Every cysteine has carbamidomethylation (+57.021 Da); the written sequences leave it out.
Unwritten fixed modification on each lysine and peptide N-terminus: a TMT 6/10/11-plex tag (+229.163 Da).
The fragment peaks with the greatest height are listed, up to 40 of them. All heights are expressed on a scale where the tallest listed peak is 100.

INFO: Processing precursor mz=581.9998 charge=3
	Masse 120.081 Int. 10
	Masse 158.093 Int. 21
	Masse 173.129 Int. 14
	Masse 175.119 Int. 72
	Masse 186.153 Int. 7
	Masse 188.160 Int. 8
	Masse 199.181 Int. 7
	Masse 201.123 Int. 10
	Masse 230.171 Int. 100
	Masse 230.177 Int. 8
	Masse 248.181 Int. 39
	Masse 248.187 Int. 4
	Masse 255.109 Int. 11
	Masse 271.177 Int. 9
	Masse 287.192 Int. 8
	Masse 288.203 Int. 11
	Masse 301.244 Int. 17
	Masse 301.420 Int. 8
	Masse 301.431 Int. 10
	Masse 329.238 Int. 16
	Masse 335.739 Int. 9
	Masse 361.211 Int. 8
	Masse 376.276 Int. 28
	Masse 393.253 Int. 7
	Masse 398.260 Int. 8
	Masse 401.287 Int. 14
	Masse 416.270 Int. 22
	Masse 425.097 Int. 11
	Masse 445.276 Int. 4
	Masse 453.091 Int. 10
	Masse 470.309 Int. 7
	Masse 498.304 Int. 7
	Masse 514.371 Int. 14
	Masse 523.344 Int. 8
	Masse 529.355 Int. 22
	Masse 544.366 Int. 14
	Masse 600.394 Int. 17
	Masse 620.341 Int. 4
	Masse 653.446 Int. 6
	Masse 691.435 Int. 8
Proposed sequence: VSLAEDDDRLIIR
Estimated probability: 0.99
PTMs: only the fixed ones; Formula: C72[13C]4H131N20[15N]O25; Monoisotopic mass: 1742.9730 Da; Error: +2.6 ppm; Explained intensity: 64%; Bond coverage: 10 of 12; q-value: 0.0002; Measured neutral mass: 1742.978 Da
Annotated peaks:
	Masse 120.081 Int. 10 n/a
	Masse 158.093 Int. 21 y1-NH3
	Masse 173.129 Int. 14 internal SL-CO
	Masse 175.119 Int. 72 y1
	Masse 186.153 Int. 7 n/a
	Masse 188.160 Int. 8 n/a
	Masse 199.181 Int. 7 n/a
	Masse 201.123 Int. 10 internal SL
	Masse 230.171 Int. 100 cleaved tag
	Masse 230.177 Int. 8 n/a
	Masse 248.181 Int. 39 n/a
	Masse 248.187 Int. 4 n/a
	Masse 255.109 Int. 11 n/a
	Masse 271.177 Int. 9 y2-NH3
	Masse 287.192 Int. 8 n/a
	Masse 288.203 Int. 11 y2
	Masse 301.244 Int. 17 a1
	Masse 301.420 Int. 8 n/a
	Masse 301.431 Int. 10 n/a
	Masse 329.238 Int. 16 b1
	Masse 335.739 Int. 9 y5++
	Masse 361.211 Int. 8 n/a
	Masse 376.276 Int. 28 n/a
	Masse 393.253 Int. 7 y6++
	Masse 398.260 Int. 8 b2-H2O
	Masse 401.287 Int. 14 y3
	Masse 416.270 Int. 22 b2
	Masse 425.097 Int. 11 n/a
	Masse 445.276 Int. 4 n/a
	Masse 453.091 Int. 10 n/a
	Masse 470.309 Int. 7 n/a
	Masse 498.304 Int. 7 internal DRLI
	Masse 514.371 Int. 14 y4
	Masse 523.344 Int. 8 n/a
	Masse 529.355 Int. 22 b3
	Masse 544.366 Int. 14 n/a
	Masse 600.394 Int. 17 b4
	Masse 620.341 Int. 4 n/a
	Masse 653.446 Int. 6 y5-NH3
	Masse 691.435 Int. 8 n/a

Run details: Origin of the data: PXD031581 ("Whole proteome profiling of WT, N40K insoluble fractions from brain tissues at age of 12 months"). Taxon: Mus musculus. Protease for the digest: trypsin. MS/MS on Q Exactive HF, fragmentation by HCD.